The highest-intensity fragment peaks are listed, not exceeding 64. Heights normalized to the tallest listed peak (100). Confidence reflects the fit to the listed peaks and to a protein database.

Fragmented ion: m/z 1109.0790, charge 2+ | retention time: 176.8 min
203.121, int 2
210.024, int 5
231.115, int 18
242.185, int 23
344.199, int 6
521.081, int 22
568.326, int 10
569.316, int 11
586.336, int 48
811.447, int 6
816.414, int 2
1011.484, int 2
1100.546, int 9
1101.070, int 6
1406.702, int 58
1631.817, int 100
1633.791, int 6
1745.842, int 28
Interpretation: MVLKNPQPGQISELC[Carbamidomethyl]AYLR
Conf.: 0.90
Modified residues: carbamidomethylation on C15
Calculated monoisotopic mass: 2216.1446 Da
Mass error: -0.5 ppm
Share of listed intensity explained: 87%
Bond coverage: 6 of 18
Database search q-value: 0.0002
From protein: Dual-specificity RNA pseudouridine synthase RluF (PP_1191, Q88NL6)
Protein's organism: Pseudomonas putida
Precursor neutral mass: 2216.143 Da
Order not fixed by the main ion series: M1-V2, P6-Q7, P8-I11, S12-R19
Ion assignments:
203.121, int 2 a2
210.024, int 5 unassigned
231.115, int 18 b2
242.185, int 23 internal LK
344.199, int 6 b3
521.081, int 22 unassigned
568.326, int 10 b5-H2O
569.316, int 11 b5-NH3
586.336, int 48 b5
811.447, int 6 b7
816.414, int 2 y14^2
1011.484, int 2 y8
1100.546, int 9 unassigned
1101.070, int 6 unassigned
1406.702, int 58 y12
1631.817, int 100 y14
1633.791, int 6 unassigned
1745.842, int 28 y15

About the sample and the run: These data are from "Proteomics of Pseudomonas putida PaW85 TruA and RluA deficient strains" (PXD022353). Organism(s): Pseudomonas putida KT2440. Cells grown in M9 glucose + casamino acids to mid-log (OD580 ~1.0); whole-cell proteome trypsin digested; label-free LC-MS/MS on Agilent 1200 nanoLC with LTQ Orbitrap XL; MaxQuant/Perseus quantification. Proteins were cut into peptides with trypsin. Acquisition instrument: LTQ Orbitrap XL.